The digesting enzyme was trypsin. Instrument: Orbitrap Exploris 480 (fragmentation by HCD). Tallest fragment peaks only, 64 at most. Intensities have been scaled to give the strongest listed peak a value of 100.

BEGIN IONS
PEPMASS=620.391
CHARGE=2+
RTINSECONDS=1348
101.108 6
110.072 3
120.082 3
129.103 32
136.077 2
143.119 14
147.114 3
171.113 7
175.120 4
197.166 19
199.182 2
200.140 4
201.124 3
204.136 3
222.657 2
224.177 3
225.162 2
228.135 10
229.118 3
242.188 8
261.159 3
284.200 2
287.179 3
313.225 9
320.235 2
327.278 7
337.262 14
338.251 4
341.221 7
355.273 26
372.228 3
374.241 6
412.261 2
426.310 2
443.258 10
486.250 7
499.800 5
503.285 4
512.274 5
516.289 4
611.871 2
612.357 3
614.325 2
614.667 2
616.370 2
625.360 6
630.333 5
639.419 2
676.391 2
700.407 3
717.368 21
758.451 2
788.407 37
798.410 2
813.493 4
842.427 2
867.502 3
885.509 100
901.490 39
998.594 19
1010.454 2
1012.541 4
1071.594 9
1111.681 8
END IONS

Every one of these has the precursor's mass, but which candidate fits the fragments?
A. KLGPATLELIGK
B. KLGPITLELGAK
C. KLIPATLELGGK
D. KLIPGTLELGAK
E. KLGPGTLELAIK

Candidate C, KLIPATLELGGK. b and y ions matched in the spectrum: 7 for A, 5 for B, 13 for C, 8 for D and 5 for E.

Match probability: 99%
Matched peaks:
ion	m/z
y1+ +K	147.114
y2+ +G	204.136
y3+ +G	261.159
y4+ +L	374.241
y5+ +E	503.285
y6+ +L	616.370
y9+ +PAT	885.509
y9++	443.258
y10+ +I	998.594
y10++	499.800
y11+ +L	1111.681
b2+ +KL	242.188
b3+ +I	355.273
y1-H2O+	129.103
y9-H2O+	867.502
b2-H2O+	224.177
b2-NH3+	225.162
b3-H2O+	337.262
a1+	101.108
a3+	327.278
prec-NH3++	611.871
int. PATLE	512.274
int. PATLEL	625.360
Likely interfering peptide: GIGILASNGGNIR/2 at m/z 621.36, with b2+ 171.113, y1+ 175.120, b3+ 228.135, b4+ 341.221, y5+ 516.289, y6+ 630.333, y7+ 717.368, y8+ 788.407, y9+ 901.490, y11+ 1071.594